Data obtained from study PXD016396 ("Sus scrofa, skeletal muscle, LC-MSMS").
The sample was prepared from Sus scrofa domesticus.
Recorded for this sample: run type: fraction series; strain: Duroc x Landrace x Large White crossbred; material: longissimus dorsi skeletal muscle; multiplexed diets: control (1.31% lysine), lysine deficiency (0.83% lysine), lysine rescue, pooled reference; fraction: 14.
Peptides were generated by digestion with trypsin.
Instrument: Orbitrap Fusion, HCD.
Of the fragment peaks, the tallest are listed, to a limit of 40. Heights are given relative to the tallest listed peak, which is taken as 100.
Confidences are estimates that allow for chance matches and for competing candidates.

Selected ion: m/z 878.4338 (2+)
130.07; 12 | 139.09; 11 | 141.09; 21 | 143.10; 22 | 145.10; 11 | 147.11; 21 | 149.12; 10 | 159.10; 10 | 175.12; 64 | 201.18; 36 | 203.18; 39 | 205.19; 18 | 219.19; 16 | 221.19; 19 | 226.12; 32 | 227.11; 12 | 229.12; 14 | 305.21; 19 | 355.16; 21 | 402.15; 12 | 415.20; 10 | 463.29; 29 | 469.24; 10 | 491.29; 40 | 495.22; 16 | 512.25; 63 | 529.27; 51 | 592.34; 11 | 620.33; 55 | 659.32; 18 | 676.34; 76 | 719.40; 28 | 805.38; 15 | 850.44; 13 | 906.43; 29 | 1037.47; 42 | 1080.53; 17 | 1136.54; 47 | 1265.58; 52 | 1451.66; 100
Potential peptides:
- (itraq8)-WEVMTEFPQER: 0.99
Mods: an iTRAQ 8-plex tag on the N-terminus; Theoretical neutral mass: 1754.8605 Da; Share of listed intensity explained: 64%; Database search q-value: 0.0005; Neutral mass: 1754.853 Da; Residues the ladder does not order: P8-E10
Annotation: y1+ at 175.12, int(PQ) at 226.12, int(EV) at 229.12, int(PQE) at 355.16, y3-NH3+ at 415.20, a1+ at 463.29, b1+ at 491.29, y4-NH3+ at 512.25, y4+ at 529.27, a2+ at 592.34, b2+ at 620.33, y5-NH3+ at 659.32, y5+ at 676.34, b3+ at 719.40, y6+ at 805.38, b4+ at 850.44, y7+ at 906.43, y8+ at 1037.47, b6+ at 1080.53, y9+ at 1136.54, y10+ at 1265.58